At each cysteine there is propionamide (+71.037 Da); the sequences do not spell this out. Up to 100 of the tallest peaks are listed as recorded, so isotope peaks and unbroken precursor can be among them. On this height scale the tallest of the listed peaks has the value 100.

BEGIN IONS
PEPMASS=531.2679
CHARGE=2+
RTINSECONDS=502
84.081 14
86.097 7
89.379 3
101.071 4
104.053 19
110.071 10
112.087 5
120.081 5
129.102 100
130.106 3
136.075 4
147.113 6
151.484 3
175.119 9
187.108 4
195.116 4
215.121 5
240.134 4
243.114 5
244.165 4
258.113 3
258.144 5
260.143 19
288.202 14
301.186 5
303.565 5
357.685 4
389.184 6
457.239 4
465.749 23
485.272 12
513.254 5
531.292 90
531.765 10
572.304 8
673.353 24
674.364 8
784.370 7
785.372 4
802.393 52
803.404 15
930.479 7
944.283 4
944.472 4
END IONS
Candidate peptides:
* MKETSPSGPK [high, 99%]
Modified residues: none
Molecular formula: C44H76N12O16S
Theoretical neutral mass: 1060.5223 Da
Matched intensity: 58%
Bonds covered: 8 of 9
Source protein: MICOS complex subunit MIC19 (CHCHD3, Q5E9D3)
Residues: 36-45
Species: Bos taurus
Order taken from the database: P6-S7
Annotated peaks: 129.102 -> y1-H2O, 802.393 -> y8, 673.353 -> y7, 465.749 -> y9 2+, 260.143 -> b2, 104.053 -> imm M, 84.081 -> imm K-NH3, 485.272 -> y5, 572.304 -> y6, 930.479 -> y9, 389.184 -> b3, 147.113 -> y1, 301.186 -> y3, 258.144 -> internal KE, 243.114 -> b2-NH3, 244.165 -> y2, 240.134 -> internal KE-H2O, 457.239 -> y9-NH3 2+, 130.106 -> y1-H2O iso1

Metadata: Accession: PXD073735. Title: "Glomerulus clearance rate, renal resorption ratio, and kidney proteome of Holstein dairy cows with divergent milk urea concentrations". The biological material was derived from Bos taurus. The sample: strain: German Holstein; material: kidney cortex and medulla; medium: total mixed ration, 15% crude protein. The peptides come from proteins digested with trypsin. The instrument used was Q Exactive HF.